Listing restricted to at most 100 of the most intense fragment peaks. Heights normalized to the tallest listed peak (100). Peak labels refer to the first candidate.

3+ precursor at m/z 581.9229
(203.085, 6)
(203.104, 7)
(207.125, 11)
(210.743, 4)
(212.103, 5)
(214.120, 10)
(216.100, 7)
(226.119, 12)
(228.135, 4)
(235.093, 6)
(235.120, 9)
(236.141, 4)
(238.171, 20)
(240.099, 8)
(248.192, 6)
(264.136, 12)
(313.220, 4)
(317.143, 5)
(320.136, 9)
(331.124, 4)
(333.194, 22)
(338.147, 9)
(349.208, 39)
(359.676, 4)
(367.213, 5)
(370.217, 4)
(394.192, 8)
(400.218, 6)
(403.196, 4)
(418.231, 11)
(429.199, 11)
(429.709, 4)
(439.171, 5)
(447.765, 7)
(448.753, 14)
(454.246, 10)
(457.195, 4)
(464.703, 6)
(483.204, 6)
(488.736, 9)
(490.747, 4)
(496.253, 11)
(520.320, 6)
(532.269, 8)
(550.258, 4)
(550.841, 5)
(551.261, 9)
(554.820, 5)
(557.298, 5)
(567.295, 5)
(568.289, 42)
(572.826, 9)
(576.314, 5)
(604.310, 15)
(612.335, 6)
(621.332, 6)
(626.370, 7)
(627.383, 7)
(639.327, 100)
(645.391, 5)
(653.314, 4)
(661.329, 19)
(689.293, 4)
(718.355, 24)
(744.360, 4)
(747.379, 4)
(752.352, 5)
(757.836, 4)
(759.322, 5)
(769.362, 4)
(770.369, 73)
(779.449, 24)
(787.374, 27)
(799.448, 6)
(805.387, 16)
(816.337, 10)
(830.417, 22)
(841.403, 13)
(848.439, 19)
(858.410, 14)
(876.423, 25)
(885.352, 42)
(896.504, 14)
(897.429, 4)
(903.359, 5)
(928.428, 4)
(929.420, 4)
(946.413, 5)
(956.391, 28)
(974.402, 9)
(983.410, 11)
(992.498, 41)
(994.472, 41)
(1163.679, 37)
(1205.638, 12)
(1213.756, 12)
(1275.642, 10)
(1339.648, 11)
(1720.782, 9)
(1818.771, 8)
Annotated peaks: 238.171 is y(2) +SK[Label:2H(4)], 367.213 is y(3) +E, 454.246 is y(4) +S, 568.289 is y(5) +N, 639.327 is y(6) +A, 770.369 is y(7) +M, 841.403 is y(8) +A, 928.428 is y(9) +S, 349.208 is b(2) +R[Label:13C(6)]W, 816.337 is b(6), 903.359 is b(7) +S, 974.402 is b(8) +A, 551.261 is y(5)-NH3, 752.352 is y(7)-H2O, 418.231 is b(3)-H3PO4, 604.310 is b(4)-H3PO4, 661.329 is b(5)-H3PO4, 718.355 is b(6)-H3PO4, 359.676 is b(6)-H3PO4^2, 805.387 is b(7)-H3PO4, 885.352 is b(7)-H2O, 403.196 is b(7)-H3PO4^2, 876.423 is b(8)-H3PO4, 956.391 is b(8)-H2O, 203.085 is int AM, 216.100 is int GSA, 331.124 is int NSE
Interpretation: R[Label:13C(6)]WS[Phospho]WGGSAMANSESK[Label:2H(4)] (prob. 0.99)
Monoisotopic mass: 1742.7481 Da; Precursor mass error: -0.7 ppm; Matched intensity: 44%; Backbone bonds with an ion: 9 of 14; Protein match: MAP7 domain-containing protein 3 (MAP7D3, Q8IWC1); Taxon: Homo sapiens; Precursor neutral mass: 1742.747 Da

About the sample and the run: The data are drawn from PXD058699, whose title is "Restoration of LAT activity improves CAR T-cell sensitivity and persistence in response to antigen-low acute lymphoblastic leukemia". In terms of species, the sample is from Homo sapiens. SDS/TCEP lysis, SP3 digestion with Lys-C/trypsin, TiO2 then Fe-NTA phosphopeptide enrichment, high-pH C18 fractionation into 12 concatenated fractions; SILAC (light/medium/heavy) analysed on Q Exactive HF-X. The digest was prepared with trypsin. Spectra from Q Exactive HF-X. Fragment peaks have been charge-reduced to 1+ wherever their charge could be determined.